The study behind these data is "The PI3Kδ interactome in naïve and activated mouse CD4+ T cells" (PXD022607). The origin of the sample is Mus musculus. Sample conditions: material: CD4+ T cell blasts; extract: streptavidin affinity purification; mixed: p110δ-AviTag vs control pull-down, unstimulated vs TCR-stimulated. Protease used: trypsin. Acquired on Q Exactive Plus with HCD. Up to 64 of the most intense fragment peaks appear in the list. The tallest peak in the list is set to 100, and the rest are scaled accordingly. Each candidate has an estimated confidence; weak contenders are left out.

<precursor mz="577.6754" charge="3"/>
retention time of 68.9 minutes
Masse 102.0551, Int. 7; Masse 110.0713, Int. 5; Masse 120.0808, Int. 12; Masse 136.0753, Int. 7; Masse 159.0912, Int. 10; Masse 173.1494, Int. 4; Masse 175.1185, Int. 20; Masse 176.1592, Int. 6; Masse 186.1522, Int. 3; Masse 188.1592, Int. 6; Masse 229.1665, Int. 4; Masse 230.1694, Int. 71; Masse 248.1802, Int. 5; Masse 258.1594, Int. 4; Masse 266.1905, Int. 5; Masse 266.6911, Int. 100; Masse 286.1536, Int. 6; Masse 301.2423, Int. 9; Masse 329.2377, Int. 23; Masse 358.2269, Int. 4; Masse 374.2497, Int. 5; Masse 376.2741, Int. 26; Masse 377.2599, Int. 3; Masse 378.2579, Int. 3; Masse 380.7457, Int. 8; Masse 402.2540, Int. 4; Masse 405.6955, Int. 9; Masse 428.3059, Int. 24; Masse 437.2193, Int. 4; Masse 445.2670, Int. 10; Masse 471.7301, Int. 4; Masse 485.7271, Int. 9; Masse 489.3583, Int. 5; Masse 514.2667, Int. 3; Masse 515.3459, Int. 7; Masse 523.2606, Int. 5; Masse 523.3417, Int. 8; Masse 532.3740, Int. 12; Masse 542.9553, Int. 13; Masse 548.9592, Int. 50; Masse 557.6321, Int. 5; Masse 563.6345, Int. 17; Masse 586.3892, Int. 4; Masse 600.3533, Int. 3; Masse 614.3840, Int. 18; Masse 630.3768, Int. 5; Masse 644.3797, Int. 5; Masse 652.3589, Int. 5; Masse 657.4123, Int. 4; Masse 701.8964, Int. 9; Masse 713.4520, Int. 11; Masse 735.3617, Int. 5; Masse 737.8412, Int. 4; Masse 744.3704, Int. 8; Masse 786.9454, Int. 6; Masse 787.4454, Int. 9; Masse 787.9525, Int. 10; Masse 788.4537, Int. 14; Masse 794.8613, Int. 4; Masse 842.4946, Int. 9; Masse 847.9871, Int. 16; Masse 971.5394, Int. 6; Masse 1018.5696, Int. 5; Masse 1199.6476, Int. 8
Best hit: (tmt)-VVWVEEIDK(tmt)R
Estimated confidence: toss-up
Not ruled out: (tmt)-VVWVEELDK(tmt)R [toss-up]
Fragment matches (first sequence): 102.0551 = imm E; 159.0912 = imm W; 175.1185 = y1+; 230.1694 = whole tag; 258.1594 = int VW-CO; 266.6911 = y2++; 286.1536 = int VW; 301.2423 = a1+; 329.2377 = b1+; 380.7457 = y4++; 428.3059 = b2+; 445.2670 = y5++; 514.2667 = int VWVE; 515.3459 = y2-NH3+; 532.3740 = y2+; 586.3892 = a3+; 614.3840 = b3+; 630.3768 = y3-NH3+; 652.3589 = y8++; 701.8964 = y9++; 713.4520 = b4+; 842.4946 = b5+; 971.5394 = b6+; 1018.5696 = y6+; 1199.6476 = b8+